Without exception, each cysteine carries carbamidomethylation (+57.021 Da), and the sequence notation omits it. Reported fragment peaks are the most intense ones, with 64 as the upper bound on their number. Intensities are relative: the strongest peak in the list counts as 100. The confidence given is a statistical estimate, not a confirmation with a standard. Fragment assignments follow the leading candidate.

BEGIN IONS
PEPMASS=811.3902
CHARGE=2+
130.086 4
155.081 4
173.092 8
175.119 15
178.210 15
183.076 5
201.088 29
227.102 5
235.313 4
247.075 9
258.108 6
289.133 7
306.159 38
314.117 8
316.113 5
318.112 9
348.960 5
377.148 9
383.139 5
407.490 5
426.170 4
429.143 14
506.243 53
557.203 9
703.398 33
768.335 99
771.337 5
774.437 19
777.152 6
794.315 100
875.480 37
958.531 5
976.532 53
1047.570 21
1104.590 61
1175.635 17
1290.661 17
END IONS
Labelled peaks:
m/z 703.40: y7
m/z 774.44: y8 +A
m/z 875.48: y9 +T
m/z 976.53: y10 +T
m/z 1047.57: y11 +A
m/z 1104.59: y12 +G
m/z 1175.64: y13 +A
m/z 1290.66: y14 +D
m/z 201.09: b2 +EA
m/z 130.09: y1-NH3
m/z 958.53: y10-H2O
m/z 183.08: b2-H2O
m/z 314.12: b3-H2O
m/z 429.14: b4-H2O
m/z 557.20: b6-H2O
m/z 173.09: a2
m/z 247.08: internal MD
m/z 318.11: internal AMD
Peptide matches:
* EAMDAGATTAGGTDLIK (near certain)
Elemental formula: C66H112N18O27S; Calculated mass: 1620.7665 Da; Mass error: -0.4 ppm; Intensity explained: 48%; Protein: Uncharacterized protein LOC113496853 (LOC113496853, A0A7E5VUK9); Protein positions: 176-192; Organism: Trichoplusia ni; Residues the ladder does not order: E1-A2, G11-K17

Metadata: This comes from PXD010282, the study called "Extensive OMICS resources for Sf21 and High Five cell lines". The study covers Spodoptera frugiperda and Trichoplusia ni. The sample: strain: High Five; material: cells; extract: tryptic peptides, high pH reversed-phase prefractionated; method: MaxQuant Andromeda peak list, HCD FTMS. The sample was digested using trypsin. Fragment peaks have been charge-reduced to 1+ wherever their charge could be determined.